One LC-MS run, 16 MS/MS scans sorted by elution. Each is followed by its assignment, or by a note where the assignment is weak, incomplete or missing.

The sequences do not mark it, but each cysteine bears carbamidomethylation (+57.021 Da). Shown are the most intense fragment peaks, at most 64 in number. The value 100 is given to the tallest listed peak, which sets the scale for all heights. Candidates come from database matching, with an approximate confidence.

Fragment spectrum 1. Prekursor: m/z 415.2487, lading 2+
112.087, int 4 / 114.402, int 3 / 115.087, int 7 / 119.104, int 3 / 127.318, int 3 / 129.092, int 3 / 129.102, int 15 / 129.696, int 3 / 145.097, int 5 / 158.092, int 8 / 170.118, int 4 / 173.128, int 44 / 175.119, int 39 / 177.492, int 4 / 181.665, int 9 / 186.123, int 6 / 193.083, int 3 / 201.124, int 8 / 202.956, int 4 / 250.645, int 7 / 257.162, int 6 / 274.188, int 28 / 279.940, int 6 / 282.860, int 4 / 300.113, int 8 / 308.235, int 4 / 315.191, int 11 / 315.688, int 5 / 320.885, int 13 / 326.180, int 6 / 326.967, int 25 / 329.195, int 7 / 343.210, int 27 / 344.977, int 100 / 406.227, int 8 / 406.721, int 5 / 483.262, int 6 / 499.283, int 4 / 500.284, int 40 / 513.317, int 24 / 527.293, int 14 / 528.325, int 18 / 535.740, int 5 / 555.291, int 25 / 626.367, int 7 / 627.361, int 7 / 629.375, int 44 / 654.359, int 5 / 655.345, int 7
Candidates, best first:
* SLTGKPAR 55%
Ion assignments:
112.087, int 4 = immonium R-NH3 / 114.402, int 3 = n/a / 115.087, int 7 = n/a / 119.104, int 3 = n/a / 127.318, int 3 = n/a / 129.092, int 3 = n/a / 129.102, int 15 = n/a / 129.696, int 3 = n/a / 145.097, int 5 = n/a / 158.092, int 8 = y1-NH3 / 170.118, int 4 = n/a / 173.128, int 44 = a2 / 175.119, int 39 = y1 / 177.492, int 4 = n/a / 181.665, int 9 = n/a / 186.123, int 6 = n/a / 193.083, int 3 = n/a / 201.124, int 8 = b2 / 202.956, int 4 = n/a / 250.645, int 7 = n/a / 257.162, int 6 = n/a / 274.188, int 28 = n/a / 279.940, int 6 = n/a / 282.860, int 4 = n/a / 300.113, int 8 = n/a / 308.235, int 4 = n/a / 315.191, int 11 = y6++ / 315.688, int 5 = n/a / 320.885, int 13 = n/a / 326.180, int 6 = y3-NH3 / 326.967, int 25 = n/a / 329.195, int 7 = n/a / 343.210, int 27 = y3 / 344.977, int 100 = n/a / 406.227, int 8 = n/a / 406.721, int 5 = n/a / 483.262, int 6 = n/a / 499.283, int 4 = n/a / 500.284, int 40 = n/a / 513.317, int 24 = n/a / 527.293, int 14 = n/a / 528.325, int 18 = y5 / 535.740, int 5 = n/a / 555.291, int 25 = n/a / 626.367, int 7 = n/a / 627.361, int 7 = n/a / 629.375, int 44 = y6 / 654.359, int 5 = n/a / 655.345, int 7 = n/a

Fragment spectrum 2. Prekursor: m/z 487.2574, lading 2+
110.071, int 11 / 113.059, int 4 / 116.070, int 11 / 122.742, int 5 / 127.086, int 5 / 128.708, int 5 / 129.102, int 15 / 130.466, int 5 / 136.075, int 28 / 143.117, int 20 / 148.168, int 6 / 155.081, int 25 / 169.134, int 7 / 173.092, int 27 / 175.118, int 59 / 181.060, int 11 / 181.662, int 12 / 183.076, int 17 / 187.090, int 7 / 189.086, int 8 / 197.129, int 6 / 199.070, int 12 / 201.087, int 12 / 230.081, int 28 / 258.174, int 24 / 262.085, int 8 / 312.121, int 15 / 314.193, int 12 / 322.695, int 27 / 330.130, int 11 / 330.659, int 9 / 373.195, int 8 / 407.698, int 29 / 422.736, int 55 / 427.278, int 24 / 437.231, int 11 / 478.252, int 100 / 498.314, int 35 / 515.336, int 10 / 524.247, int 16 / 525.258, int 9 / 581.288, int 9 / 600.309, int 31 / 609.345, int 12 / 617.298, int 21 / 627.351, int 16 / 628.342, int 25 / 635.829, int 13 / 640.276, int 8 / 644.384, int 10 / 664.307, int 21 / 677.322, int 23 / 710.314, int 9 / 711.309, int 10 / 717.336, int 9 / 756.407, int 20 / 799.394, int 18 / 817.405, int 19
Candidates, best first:
* EAEEALRR 75%
Ion assignments:
110.071, int 11 = n/a / 113.059, int 4 = n/a / 116.070, int 11 = n/a / 122.742, int 5 = n/a / 127.086, int 5 = n/a / 128.708, int 5 = n/a / 129.102, int 15 = n/a / 130.466, int 5 = n/a / 136.075, int 28 = n/a / 143.117, int 20 = n/a / 148.168, int 6 = n/a / 155.081, int 25 = n/a / 169.134, int 7 = n/a / 173.092, int 27 = a2 / 175.118, int 59 = y1 / 181.060, int 11 = n/a / 181.662, int 12 = n/a / 183.076, int 17 = b2-H2O / 187.090, int 7 = n/a / 189.086, int 8 = n/a / 197.129, int 6 = n/a / 199.070, int 12 = n/a / 201.087, int 12 = b2 / 230.081, int 28 = n/a / 258.174, int 24 = y4++ / 262.085, int 8 = n/a / 312.121, int 15 = b3-H2O / 314.193, int 12 = y2-NH3 / 322.695, int 27 = y5++ / 330.130, int 11 = b3 / 330.659, int 9 = n/a / 373.195, int 8 = n/a / 407.698, int 29 = n/a / 422.736, int 55 = y7++ / 427.278, int 24 = y3-NH3 / 437.231, int 11 = n/a / 478.252, int 100 = p-H2O++ / 498.314, int 35 = y4-NH3 / 515.336, int 10 = y4 / 524.247, int 16 = n/a / 525.258, int 9 = n/a / 581.288, int 9 = n/a / 600.309, int 31 = n/a / 609.345, int 12 = n/a / 617.298, int 21 = n/a / 627.351, int 16 = y5-NH3 / 628.342, int 25 = n/a / 635.829, int 13 = n/a / 640.276, int 8 = n/a / 644.384, int 10 = y5 / 664.307, int 21 = n/a / 677.322, int 23 = n/a / 710.314, int 9 = n/a / 711.309, int 10 = n/a / 717.336, int 9 = n/a / 756.407, int 20 = n/a / 799.394, int 18 = b7 / 817.405, int 19 = n/a

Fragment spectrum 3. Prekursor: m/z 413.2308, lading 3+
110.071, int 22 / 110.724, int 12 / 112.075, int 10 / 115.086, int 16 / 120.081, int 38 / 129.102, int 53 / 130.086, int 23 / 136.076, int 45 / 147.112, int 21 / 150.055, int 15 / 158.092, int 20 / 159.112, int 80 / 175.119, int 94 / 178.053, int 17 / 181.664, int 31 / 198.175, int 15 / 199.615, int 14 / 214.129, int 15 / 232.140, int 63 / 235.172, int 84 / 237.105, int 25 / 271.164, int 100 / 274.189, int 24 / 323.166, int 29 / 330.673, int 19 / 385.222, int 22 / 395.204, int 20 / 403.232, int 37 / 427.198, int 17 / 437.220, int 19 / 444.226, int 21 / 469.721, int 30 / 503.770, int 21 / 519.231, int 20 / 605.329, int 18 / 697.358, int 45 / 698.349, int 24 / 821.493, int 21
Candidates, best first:
* IRRDPGVPDGR 75%
Ion assignments:
110.071, int 22 = n/a / 110.724, int 12 = n/a / 112.075, int 10 = n/a / 115.086, int 16 = n/a / 120.081, int 38 = n/a / 129.102, int 53 = n/a / 130.086, int 23 = n/a / 136.076, int 45 = n/a / 147.112, int 21 = n/a / 150.055, int 15 = n/a / 158.092, int 20 = y1-NH3 / 159.112, int 80 = n/a / 175.119, int 94 = y1 / 178.053, int 17 = n/a / 181.664, int 31 = n/a / 198.175, int 15 = n/a / 199.615, int 14 = n/a / 214.129, int 15 = y2-H2O / 232.140, int 63 = y2 / 235.172, int 84 = n/a / 237.105, int 25 = n/a / 271.164, int 100 = b4++ / 274.189, int 24 = n/a / 323.166, int 29 = n/a / 330.673, int 19 = n/a / 385.222, int 22 = n/a / 395.204, int 20 = n/a / 403.232, int 37 = n/a / 427.198, int 17 = y4-NH3 / 437.220, int 19 = n/a / 444.226, int 21 = y4 / 469.721, int 30 = n/a / 503.770, int 21 = b9++ / 519.231, int 20 = n/a / 605.329, int 18 = n/a / 697.358, int 45 = y7 / 698.349, int 24 = n/a / 821.493, int 21 = n/a

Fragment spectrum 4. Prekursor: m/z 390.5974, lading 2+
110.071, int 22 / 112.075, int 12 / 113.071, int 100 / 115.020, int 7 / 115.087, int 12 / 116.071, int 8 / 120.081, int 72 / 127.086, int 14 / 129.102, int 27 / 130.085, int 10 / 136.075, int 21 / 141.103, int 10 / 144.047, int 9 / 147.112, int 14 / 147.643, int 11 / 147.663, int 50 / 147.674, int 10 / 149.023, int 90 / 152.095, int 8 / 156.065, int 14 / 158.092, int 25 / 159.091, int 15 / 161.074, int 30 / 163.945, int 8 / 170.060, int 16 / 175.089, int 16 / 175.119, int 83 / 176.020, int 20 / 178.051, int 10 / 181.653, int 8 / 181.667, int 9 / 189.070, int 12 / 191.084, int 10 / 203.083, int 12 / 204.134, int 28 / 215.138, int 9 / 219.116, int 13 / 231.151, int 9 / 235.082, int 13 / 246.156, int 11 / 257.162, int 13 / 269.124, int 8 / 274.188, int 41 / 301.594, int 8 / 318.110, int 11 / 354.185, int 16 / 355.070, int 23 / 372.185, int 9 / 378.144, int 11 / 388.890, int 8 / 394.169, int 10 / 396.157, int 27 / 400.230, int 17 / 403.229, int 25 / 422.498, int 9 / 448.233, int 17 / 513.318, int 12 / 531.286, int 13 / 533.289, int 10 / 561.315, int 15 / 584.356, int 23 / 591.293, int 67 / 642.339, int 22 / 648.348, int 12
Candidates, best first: unidentified

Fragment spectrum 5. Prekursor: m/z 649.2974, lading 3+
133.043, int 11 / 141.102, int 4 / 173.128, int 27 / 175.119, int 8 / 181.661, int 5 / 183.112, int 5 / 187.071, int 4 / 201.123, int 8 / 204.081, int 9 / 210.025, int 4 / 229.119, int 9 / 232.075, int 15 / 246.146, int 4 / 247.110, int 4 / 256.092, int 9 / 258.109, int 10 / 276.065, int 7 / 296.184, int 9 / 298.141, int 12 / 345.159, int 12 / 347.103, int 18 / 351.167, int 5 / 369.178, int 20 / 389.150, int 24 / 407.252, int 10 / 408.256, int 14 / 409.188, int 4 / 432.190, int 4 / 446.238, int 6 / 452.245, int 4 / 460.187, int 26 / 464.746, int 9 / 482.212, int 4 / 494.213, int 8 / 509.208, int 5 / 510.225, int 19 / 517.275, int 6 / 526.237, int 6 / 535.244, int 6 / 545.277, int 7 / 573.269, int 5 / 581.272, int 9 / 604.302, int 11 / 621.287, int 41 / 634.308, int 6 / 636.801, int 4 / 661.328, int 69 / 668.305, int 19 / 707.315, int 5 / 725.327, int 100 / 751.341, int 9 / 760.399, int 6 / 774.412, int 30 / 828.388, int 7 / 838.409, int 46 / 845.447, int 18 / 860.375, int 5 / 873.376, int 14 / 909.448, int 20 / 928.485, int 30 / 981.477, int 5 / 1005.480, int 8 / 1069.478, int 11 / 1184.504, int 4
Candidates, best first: unknown

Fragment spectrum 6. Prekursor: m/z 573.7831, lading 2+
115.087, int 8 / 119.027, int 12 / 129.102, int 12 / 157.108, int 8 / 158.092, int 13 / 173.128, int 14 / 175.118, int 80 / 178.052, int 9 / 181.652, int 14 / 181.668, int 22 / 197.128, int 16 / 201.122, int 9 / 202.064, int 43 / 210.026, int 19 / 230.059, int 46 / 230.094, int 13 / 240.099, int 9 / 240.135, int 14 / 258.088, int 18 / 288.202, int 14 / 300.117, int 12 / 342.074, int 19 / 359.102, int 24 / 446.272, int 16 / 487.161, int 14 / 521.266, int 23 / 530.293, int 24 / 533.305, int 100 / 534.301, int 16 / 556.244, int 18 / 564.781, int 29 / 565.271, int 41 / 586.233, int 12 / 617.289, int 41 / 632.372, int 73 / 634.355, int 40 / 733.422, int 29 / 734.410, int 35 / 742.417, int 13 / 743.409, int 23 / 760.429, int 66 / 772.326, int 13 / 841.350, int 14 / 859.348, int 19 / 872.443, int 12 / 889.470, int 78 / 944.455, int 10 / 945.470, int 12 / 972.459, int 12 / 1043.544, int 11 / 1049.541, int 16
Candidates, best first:
* APPSCSTASLR 45%
Ion assignments:
115.087, int 8 = n/a / 119.027, int 12 = n/a / 129.102, int 12 = n/a / 157.108, int 8 = y1-H2O / 158.092, int 13 = y1-NH3 / 173.128, int 14 = n/a / 175.118, int 80 = y1 / 178.052, int 9 = n/a / 181.652, int 14 = n/a / 181.668, int 22 = n/a / 197.128, int 16 = n/a / 201.122, int 9 = n/a / 202.064, int 43 = n/a / 210.026, int 19 = n/a / 230.059, int 46 = n/a / 230.094, int 13 = n/a / 240.099, int 9 = n/a / 240.135, int 14 = n/a / 258.088, int 18 = n/a / 288.202, int 14 = y2 / 300.117, int 12 = n/a / 342.074, int 19 = n/a / 359.102, int 24 = n/a / 446.272, int 16 = y4 / 487.161, int 14 = n/a / 521.266, int 23 = n/a / 530.293, int 24 = y5-NH3 / 533.305, int 100 = n/a / 534.301, int 16 = n/a / 556.244, int 18 = n/a / 564.781, int 29 = p-H2O++ / 565.271, int 41 = p-NH3++ / 586.233, int 12 = n/a / 617.289, int 41 = n/a / 632.372, int 73 = n/a / 634.355, int 40 = y6 / 733.422, int 29 = n/a / 734.410, int 35 = n/a / 742.417, int 13 = n/a / 743.409, int 23 = n/a / 760.429, int 66 = n/a / 772.326, int 13 = b8 / 841.350, int 14 = b9-H2O / 859.348, int 19 = b9 / 872.443, int 12 = n/a / 889.470, int 78 = n/a / 944.455, int 10 = n/a / 945.470, int 12 = n/a / 972.459, int 12 = b10 / 1043.544, int 11 = n/a / 1049.541, int 16 = n/a

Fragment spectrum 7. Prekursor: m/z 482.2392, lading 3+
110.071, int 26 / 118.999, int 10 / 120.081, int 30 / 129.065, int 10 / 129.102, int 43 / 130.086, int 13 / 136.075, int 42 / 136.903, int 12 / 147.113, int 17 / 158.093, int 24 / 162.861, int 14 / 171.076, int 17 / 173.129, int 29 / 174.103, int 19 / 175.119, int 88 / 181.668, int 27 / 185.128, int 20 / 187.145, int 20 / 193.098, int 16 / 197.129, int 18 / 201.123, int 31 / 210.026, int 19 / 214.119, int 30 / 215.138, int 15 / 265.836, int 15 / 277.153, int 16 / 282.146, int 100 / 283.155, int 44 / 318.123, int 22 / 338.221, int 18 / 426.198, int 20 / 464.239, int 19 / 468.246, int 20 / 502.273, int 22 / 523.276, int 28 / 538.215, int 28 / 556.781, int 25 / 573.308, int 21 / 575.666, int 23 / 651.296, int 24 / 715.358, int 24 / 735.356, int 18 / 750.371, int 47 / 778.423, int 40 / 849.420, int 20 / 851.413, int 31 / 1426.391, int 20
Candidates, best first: unknown

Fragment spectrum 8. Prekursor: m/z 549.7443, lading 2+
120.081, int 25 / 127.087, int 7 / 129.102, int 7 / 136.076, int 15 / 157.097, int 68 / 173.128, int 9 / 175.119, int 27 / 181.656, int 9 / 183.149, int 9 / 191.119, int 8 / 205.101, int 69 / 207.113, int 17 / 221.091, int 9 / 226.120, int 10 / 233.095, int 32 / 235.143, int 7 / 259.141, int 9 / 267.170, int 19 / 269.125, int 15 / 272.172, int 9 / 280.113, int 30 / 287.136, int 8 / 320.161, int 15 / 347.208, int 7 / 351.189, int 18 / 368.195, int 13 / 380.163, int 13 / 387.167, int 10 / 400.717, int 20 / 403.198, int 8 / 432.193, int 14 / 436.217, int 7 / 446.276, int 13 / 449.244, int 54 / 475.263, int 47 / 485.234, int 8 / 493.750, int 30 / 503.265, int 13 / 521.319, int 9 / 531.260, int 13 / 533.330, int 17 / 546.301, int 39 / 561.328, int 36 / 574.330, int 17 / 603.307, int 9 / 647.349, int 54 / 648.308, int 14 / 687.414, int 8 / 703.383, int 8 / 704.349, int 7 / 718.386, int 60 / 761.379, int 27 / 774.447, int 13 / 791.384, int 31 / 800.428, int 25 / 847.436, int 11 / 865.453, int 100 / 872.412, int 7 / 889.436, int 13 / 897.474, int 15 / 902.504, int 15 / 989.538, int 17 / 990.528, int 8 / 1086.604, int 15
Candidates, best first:
* CFSTWNQR 65%
Ion assignments:
120.081, int 25 = immonium F / 127.087, int 7 = n/a / 129.102, int 7 = n/a / 136.076, int 15 = n/a / 157.097, int 68 = n/a / 173.128, int 9 = n/a / 175.119, int 27 = y1 / 181.656, int 9 = n/a / 183.149, int 9 = n/a / 191.119, int 8 = n/a / 205.101, int 69 = n/a / 207.113, int 17 = n/a / 221.091, int 9 = n/a / 226.120, int 10 = n/a / 233.095, int 32 = n/a / 235.143, int 7 = n/a / 259.141, int 9 = n/a / 267.170, int 19 = n/a / 269.125, int 15 = n/a / 272.172, int 9 = n/a / 280.113, int 30 = a2 / 287.136, int 8 = n/a / 320.161, int 15 = n/a / 347.208, int 7 = n/a / 351.189, int 18 = n/a / 368.195, int 13 = n/a / 380.163, int 13 = n/a / 387.167, int 10 = n/a / 400.717, int 20 = n/a / 403.198, int 8 = n/a / 432.193, int 14 = n/a / 436.217, int 7 = n/a / 446.276, int 13 = n/a / 449.244, int 54 = n/a / 475.263, int 47 = n/a / 485.234, int 8 = n/a / 493.750, int 30 = n/a / 503.265, int 13 = n/a / 521.319, int 9 = n/a / 531.260, int 13 = n/a / 533.330, int 17 = n/a / 546.301, int 39 = n/a / 561.328, int 36 = n/a / 574.330, int 17 = n/a / 603.307, int 9 = y4 / 647.349, int 54 = n/a / 648.308, int 14 = n/a / 687.414, int 8 = n/a / 703.383, int 8 = n/a / 704.349, int 7 = y5 / 718.386, int 60 = n/a / 761.379, int 27 = n/a / 774.447, int 13 = n/a / 791.384, int 31 = y6 / 800.428, int 25 = n/a / 847.436, int 11 = n/a / 865.453, int 100 = n/a / 872.412, int 7 = n/a / 889.436, int 13 = n/a / 897.474, int 15 = n/a / 902.504, int 15 = n/a / 989.538, int 17 = n/a / 990.528, int 8 = n/a / 1086.604, int 15 = n/a
Probably co-isolated: TMFATAGAATR (2+), giving 233.095 b2; 380.163 b3; 475.263 y5; 546.301 y6; 647.349 y7; 718.386 y8; 865.453 y9

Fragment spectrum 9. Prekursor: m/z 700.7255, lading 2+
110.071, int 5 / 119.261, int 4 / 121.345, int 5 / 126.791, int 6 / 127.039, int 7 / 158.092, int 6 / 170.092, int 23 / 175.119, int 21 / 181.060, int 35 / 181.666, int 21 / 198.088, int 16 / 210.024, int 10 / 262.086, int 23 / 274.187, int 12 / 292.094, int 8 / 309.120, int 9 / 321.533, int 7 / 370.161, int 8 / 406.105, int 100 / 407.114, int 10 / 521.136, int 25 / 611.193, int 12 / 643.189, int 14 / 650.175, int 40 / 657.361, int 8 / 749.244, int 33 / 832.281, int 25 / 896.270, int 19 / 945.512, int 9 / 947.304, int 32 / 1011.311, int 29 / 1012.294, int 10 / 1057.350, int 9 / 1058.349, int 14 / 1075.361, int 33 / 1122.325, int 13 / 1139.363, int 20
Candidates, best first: no reliable match

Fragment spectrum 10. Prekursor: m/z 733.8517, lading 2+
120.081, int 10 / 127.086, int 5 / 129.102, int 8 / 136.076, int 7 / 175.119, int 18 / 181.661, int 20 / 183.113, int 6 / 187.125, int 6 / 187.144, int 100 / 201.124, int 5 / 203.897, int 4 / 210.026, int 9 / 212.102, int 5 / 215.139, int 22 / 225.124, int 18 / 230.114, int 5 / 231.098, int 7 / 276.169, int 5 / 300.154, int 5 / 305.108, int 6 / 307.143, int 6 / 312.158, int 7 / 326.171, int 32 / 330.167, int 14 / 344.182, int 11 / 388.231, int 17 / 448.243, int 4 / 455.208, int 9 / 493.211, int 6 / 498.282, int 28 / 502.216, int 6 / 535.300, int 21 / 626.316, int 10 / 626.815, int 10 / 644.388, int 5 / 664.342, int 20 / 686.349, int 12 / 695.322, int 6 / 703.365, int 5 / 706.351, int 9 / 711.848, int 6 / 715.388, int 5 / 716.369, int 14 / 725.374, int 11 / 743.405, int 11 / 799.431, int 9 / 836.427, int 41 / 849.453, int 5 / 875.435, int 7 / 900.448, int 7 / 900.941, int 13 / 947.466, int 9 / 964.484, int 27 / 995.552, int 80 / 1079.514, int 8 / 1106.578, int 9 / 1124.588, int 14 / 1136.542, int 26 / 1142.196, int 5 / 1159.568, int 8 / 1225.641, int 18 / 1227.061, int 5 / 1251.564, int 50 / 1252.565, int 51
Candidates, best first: unidentified
A peptide near this m/z would explain some peaks: TLDGDQTAEFGGVR (2+), giving 175.119 y1; 215.139 b2; 330.167 b3; 388.231 y4; 502.216 b5; 535.300 y5; 664.342 y6; 836.427 y8; 964.484 y9; 1079.514 y10; 1251.564 y12

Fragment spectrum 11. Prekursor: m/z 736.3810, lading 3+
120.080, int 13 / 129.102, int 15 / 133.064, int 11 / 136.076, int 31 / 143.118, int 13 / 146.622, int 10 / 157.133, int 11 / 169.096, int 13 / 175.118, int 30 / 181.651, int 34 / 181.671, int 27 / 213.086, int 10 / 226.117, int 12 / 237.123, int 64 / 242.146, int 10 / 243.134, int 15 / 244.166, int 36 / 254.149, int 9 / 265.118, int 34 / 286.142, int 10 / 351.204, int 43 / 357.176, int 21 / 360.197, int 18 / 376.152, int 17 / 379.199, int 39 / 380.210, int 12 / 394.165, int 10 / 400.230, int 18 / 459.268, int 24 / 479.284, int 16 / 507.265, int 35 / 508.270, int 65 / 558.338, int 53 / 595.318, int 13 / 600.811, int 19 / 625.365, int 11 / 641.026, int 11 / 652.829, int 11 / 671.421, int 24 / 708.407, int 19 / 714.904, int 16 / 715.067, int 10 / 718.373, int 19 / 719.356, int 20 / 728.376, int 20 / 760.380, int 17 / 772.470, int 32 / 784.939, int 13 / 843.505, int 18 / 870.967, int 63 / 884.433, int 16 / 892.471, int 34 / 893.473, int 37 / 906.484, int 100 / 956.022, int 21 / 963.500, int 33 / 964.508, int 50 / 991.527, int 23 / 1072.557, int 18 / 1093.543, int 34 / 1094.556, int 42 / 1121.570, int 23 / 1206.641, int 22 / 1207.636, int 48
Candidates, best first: unidentified
A peptide near this m/z would explain some peaks: EPAVAGDRPELTEATIVVAGGR (3+), giving 175.118 y1; 360.197 y4; 459.268 y5; 558.338 y6; 671.421 y7; 772.470 y8; 843.505 y9

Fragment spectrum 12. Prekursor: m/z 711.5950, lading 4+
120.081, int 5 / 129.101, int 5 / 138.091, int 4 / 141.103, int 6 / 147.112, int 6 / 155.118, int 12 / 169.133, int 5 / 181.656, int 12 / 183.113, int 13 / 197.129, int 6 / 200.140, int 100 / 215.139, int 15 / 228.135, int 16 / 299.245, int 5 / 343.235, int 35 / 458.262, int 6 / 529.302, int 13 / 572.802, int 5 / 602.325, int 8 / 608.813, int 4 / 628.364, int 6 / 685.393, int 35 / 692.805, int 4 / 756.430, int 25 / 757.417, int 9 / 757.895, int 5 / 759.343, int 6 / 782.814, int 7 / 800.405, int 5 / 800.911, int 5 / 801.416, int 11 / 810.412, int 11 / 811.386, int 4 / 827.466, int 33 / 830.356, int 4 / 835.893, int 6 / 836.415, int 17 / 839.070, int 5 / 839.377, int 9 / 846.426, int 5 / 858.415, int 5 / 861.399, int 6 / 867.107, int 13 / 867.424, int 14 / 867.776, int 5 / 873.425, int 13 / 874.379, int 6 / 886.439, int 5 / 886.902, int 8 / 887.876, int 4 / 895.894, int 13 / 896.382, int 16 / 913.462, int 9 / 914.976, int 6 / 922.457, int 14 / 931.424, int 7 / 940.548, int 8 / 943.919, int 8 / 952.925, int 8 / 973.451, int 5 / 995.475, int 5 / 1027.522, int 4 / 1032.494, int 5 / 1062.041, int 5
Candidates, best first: unassigned

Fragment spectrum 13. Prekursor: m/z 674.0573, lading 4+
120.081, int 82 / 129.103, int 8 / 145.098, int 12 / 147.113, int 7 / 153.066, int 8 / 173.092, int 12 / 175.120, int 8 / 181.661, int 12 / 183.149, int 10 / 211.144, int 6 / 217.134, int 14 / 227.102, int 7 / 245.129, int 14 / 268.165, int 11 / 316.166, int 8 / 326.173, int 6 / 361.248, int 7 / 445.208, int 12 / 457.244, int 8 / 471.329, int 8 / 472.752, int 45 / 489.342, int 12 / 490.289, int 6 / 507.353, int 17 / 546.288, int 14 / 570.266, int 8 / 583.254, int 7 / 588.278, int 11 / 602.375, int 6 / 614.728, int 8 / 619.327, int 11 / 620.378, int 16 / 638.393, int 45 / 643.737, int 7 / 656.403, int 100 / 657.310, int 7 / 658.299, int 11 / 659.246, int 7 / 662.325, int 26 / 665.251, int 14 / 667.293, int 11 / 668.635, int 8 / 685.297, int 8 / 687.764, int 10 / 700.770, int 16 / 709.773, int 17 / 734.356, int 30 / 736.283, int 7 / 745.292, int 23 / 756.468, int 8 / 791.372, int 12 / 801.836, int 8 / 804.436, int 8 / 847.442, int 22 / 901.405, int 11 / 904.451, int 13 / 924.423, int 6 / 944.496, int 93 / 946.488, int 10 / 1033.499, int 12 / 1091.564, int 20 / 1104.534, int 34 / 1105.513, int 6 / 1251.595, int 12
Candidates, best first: unknown

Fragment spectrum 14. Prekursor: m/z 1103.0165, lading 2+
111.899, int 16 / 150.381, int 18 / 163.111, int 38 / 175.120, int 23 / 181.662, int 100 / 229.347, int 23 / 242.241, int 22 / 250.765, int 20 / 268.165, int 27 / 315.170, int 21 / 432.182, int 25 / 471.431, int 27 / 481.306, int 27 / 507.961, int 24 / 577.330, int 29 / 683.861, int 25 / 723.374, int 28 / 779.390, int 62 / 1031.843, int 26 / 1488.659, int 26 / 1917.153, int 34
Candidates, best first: unassigned

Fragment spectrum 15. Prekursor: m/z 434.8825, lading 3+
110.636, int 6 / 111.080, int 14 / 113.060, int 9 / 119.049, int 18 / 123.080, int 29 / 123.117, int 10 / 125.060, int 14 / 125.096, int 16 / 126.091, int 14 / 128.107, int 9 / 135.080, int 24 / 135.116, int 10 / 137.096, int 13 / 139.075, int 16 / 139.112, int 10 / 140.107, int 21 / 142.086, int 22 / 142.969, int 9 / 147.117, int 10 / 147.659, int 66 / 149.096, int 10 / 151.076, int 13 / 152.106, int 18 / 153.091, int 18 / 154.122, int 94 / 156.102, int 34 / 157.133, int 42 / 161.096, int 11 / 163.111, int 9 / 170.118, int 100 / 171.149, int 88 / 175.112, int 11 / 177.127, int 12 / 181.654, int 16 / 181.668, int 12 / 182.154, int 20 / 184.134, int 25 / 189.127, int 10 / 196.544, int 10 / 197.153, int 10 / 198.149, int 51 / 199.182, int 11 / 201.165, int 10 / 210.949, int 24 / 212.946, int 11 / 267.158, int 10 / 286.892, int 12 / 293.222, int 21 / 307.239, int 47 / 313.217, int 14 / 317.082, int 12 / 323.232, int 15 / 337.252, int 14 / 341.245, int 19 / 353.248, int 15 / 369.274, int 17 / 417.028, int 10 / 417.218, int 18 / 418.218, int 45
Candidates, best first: none found

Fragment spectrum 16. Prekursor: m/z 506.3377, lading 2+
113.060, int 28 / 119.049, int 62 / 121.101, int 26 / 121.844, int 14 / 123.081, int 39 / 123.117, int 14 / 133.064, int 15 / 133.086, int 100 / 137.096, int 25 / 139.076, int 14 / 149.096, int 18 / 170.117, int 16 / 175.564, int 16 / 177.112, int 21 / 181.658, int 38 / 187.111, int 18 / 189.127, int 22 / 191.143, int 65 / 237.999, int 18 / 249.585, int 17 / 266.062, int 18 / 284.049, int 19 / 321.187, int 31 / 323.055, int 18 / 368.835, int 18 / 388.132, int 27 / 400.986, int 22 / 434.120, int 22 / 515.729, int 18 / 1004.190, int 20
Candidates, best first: no confident match

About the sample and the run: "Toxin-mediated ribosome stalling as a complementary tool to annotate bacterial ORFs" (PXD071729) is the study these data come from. The sample originates from Mycobacterium tuberculosis H37Rv. Protease for the digest: trypsin. The instrument used was Orbitrap Eclipse.